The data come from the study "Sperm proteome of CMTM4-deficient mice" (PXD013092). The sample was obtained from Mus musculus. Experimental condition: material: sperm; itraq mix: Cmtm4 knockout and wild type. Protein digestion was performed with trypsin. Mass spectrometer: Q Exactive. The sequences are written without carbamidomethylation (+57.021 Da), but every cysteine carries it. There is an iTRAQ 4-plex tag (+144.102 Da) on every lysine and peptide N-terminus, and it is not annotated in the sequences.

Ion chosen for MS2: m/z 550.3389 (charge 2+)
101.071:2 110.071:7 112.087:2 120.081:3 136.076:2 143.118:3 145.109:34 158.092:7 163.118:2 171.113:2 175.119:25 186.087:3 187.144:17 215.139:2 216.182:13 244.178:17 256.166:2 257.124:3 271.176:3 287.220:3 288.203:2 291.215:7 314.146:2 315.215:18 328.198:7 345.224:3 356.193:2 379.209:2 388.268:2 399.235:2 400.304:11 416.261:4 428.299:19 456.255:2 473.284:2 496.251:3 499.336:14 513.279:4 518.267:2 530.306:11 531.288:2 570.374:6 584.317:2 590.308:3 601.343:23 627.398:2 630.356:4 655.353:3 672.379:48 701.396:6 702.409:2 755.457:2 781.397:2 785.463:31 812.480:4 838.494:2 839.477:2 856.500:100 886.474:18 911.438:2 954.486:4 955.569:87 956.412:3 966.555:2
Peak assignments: y1 at 175.119, y2 at 288.203, y3 at 345.224, y4 at 473.284, y5 at 530.306, y6 at 601.343, y7 at 672.379, y8 at 785.463, y9 at 856.500, b1 at 244.178, b2 at 315.215, b3 at 428.299, b4 at 499.336, b5 at 570.374, b6 at 627.398, b7 at 755.457, b8 at 812.480, y1-NH3 at 158.092, y2-NH3 at 271.176, y3-NH3 at 328.198, y4-NH3 at 456.255, y5-NH3 at 513.279, y6-NH3 at 584.317, y7-NH3 at 655.353, y9-NH3 at 839.477, a1 at 216.182, a2 at 287.220, a3 at 400.304, GI-CO internal at 143.118, GI internal at 171.113, GQ internal at 186.087, ALA internal at 256.166, AGQ internal at 257.124, AGQG internal at 314.146, GQGI internal at 356.193, immonium Q at 101.071, immonium R-NH3 at 112.087, intact tag at 145.109
Matches:
- VALAAGQGIR (confidence 99%)
PTMs: only the fixed ones
Formula: C45[13C]3H86N15[15N]O13
Bond coverage: 9 of 9
Neutral mass: 1098.663 Da
Order taken from the database: none